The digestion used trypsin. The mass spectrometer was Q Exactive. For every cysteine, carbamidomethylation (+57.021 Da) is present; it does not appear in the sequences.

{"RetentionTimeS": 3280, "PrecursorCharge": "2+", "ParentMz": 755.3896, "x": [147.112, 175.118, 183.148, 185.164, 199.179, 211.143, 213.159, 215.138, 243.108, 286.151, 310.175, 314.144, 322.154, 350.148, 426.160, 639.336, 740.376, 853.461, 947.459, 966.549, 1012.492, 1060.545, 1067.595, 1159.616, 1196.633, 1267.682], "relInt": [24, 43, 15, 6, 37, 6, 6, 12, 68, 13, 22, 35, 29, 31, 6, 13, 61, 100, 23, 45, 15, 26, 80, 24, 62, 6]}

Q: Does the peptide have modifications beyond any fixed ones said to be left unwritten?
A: No reportable modification.

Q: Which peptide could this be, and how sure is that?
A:
  AGNAETILTSELYK [90%]

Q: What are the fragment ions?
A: y1 (147.11); internal-TI (215.14); b3 (243.11); a4 (286.15); y2 (310.18); b4 (314.14); b5-17 (426.16); y5 (639.34); y6 (740.38); y7 (853.46); y8 (966.55); y9 (1067.60); y10 (1196.63); y11 (1267.68)